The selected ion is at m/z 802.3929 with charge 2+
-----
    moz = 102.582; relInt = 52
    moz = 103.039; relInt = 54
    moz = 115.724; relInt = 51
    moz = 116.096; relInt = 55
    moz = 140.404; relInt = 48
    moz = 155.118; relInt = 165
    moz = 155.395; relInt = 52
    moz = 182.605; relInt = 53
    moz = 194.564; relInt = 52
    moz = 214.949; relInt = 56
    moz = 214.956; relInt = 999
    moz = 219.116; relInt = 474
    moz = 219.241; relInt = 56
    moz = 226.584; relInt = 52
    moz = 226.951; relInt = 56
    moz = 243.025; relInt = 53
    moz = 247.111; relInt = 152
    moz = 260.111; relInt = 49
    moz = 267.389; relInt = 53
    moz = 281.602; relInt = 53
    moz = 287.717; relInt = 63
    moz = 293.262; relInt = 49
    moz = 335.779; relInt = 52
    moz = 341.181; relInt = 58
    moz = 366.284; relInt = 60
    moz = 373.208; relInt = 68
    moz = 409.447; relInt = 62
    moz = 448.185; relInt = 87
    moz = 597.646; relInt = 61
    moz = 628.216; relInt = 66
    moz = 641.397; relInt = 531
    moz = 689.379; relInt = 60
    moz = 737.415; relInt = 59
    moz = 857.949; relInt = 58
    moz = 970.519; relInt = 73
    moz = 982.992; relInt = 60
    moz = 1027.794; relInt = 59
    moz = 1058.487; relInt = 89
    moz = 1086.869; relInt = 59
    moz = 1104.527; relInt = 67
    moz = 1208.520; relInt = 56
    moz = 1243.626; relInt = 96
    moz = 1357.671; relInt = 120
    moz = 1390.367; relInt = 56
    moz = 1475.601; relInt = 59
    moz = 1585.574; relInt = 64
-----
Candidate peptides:
* M[+15.9949]VNSWDDVPVNALK - probable, 90%
Mods: oxidation on M1; Formula: C70H110N18O23S; Calculated mass: 1602.7712 Da; Error: +0.0 ppm; Backbone bonds with an ion: 5 of 13; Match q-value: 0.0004; Source protein: Ssl2717 protein (ssl2717, P74146); Observed mass: 1602.771 Da
Assigned peaks: a2 at 219.12; b2 at 247.11; b4 at 448.19; y6 at 641.40; y9 at 970.52; y11 at 1243.63; y12 at 1357.67

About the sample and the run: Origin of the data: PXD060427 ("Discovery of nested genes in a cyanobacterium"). Derived from Synechocystis sp. PCC 6803. Experimental condition: strain: PCC 6803 wild type; material: cells; genotype: wild type carrying rhamnose-inducible FLAG-tagged protein plasmid; medium: CD medium, high-density cultivation; time: 24 h after rhamnose induction; extract: anti-FLAG co-immunoprecipitation eluate. Digestion of the proteins employed trypsin. Instrument for these spectra: Q Exactive HF. Fragment m/z values are singly charged equivalents where a charge could be assigned, and as recorded otherwise.